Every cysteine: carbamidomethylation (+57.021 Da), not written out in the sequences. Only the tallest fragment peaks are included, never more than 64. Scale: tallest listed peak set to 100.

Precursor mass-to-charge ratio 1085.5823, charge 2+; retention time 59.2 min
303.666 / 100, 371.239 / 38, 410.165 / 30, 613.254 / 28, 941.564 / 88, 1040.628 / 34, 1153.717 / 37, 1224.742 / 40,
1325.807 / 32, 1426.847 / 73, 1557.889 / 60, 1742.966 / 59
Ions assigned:
y3 371.239
b5-H2O 410.165
b8 613.254
y9 941.564
y10 1040.628
y11 1153.717
y12 1224.742
y13 1325.807
y14 1426.847
y15 1557.889
y18 1742.966
ID: DGPSAGGAMTTALVSVLTGIPVR
Chance of being right: 0.90
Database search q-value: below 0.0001 | Observed mass: 2169.150 Da | Order not fixed by the main ion series: D1-A5, G6-A8, S15-I20, P21-R23

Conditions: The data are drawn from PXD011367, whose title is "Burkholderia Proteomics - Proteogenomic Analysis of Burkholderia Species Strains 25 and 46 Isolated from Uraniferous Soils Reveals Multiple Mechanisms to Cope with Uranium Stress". Sample origin: Burkholderia sp. H5.7(2011). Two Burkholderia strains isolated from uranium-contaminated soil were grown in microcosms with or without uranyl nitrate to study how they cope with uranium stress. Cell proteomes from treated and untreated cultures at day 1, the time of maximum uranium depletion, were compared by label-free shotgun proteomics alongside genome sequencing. Digestion: trypsin. The data come from Q Exactive.